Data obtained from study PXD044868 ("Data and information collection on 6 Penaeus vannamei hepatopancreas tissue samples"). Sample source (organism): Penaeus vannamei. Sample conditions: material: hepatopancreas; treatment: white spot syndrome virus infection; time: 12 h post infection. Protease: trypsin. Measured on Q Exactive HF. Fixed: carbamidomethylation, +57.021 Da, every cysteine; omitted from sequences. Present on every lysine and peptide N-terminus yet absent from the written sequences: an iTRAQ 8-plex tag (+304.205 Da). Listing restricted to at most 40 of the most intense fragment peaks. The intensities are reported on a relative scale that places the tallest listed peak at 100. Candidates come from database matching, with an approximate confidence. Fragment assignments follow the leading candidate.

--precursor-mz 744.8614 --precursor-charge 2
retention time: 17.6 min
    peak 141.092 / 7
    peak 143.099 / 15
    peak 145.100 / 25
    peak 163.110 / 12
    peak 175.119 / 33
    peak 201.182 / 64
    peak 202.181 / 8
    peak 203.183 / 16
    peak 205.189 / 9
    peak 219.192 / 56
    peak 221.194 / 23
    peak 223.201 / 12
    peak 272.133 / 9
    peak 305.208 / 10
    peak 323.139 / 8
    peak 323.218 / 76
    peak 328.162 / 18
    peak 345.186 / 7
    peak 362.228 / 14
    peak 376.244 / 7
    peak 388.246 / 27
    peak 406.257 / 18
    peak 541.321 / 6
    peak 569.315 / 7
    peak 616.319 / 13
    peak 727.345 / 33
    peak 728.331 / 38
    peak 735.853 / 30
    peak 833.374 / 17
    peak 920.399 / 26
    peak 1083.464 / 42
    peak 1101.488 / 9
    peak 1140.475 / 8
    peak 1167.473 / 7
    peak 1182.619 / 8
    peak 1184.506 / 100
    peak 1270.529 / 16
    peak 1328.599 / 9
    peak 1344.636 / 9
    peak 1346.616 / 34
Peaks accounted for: {"175.119": "y1 +R", "616.319": "y6", "833.374": "y8 +GC", "920.399": "y9 +S", "1083.464": "y10 +Y", "406.257": "b1 +T", "569.315": "b2 +Y", "1101.488": "b8", "272.133": "y2-17", "541.321": "a2", "735.853": "p-18(2+)", "328.162": "int. NVN"}
Top hit: TYSGCGGNVNR
Confidence in the match: 99%
Runners-up: nothing close
Mass error: -0.8 ppm
Explained intensity: 26%
From protein: Neurexin-4 (C7M84_022468, A0A423U6L7)
Order not fixed by the main ion series: G4-C5, G6-N8, V9-N10